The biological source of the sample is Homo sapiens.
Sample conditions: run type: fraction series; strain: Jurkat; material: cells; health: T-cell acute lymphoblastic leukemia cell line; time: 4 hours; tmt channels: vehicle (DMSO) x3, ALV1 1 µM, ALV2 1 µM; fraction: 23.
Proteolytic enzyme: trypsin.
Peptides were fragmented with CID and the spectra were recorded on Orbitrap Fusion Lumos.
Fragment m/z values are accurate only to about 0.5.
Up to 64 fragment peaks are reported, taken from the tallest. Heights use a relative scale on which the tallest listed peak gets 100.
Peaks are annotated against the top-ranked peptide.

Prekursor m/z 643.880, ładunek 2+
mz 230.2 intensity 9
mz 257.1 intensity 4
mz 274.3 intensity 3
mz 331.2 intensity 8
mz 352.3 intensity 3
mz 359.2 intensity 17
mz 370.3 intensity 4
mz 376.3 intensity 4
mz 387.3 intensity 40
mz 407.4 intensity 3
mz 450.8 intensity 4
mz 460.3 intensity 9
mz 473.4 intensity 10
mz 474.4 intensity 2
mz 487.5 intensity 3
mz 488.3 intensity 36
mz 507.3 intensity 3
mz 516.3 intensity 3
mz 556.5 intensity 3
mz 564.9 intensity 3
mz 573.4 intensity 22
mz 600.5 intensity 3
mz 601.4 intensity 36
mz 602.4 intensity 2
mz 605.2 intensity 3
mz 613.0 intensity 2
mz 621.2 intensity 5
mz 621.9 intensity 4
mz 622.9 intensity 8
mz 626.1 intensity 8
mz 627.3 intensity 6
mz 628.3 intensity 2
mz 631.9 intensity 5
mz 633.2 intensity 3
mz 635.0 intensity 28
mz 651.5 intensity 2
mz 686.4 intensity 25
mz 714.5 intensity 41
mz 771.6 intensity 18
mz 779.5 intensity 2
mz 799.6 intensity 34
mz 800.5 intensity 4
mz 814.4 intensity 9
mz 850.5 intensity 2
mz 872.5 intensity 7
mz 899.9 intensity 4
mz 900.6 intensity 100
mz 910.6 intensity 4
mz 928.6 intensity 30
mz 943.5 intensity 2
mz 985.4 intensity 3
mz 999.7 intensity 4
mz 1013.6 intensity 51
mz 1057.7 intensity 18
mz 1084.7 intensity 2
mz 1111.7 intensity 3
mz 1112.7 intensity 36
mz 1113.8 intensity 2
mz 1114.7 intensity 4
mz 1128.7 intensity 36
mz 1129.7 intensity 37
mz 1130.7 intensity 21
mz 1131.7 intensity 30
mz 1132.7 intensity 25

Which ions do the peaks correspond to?
274.3	y_2+
387.3	y_3+
686.4	y_6+
799.6	y_7+
928.6	y_8+
359.2	b_1+
488.3	b_2+
601.4	b_3+
714.5	b_4+
771.6	b_5+
900.6	b_6+
1013.6	b_7+
1112.7	b_8+
257.1	y_2-NH3+
370.3	y_3-NH3+
910.6	y_8-H2O+
331.2	a_1+
460.3	a_2+
1084.7	a_8+
573.4	y_5+ or a_3+
635.0	prec-H2O++
602.4	b_3+ iso1
800.5	y_7+ iso1
1113.8	b_8+ iso1

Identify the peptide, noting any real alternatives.
1) (tmt)-EELIGELVR, very strong

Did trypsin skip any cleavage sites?
Count: 0.

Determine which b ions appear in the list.
b1, b2, b3, b4, b5, b6, b7 and b8.

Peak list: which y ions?
y2, y3, y6, y7 and y8.

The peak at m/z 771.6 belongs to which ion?
Peak at m/z 771.6, assigned b_5+: the first 5 residues (EELIG), charge 1+.